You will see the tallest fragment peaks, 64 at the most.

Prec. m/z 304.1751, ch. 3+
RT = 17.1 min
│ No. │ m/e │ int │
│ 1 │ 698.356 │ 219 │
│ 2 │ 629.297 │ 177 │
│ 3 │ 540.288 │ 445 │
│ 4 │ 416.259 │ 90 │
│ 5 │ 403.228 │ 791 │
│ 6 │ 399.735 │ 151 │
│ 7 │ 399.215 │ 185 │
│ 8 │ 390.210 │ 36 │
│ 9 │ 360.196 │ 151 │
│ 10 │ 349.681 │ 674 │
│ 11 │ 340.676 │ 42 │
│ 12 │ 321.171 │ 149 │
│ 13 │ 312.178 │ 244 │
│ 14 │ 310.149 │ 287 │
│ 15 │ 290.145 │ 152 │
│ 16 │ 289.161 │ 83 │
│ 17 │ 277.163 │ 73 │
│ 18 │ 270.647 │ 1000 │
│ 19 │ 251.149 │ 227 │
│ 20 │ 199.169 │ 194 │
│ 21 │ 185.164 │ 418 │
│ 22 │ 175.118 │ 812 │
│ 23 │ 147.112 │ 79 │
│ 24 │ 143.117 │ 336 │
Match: LVGTHLDR (0.99)
Precursor mass error: +0.3 ppm | Backbone bonds with an ion: 7 of 7 | Precursor neutral mass: 909.503 Da
Interpreted peaks: y1 = 175.12, y2 = 290.15, y3 = 403.23, y4 = 540.29, y4++ = 270.65, y5++ = 321.17, y6 = 698.36, y6++ = 349.68, y7++ = 399.22, y6-H2O++ = 340.68, y7-H2O++ = 390.21, a2 = 185.16, internal HL = 251.15

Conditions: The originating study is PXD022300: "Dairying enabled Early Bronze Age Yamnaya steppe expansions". Conditions of this sample: organism: Homo sapiens; material: dental calculus (ancient). Proteolysis was carried out with trypsin. Which instrument? Q Exactive HF.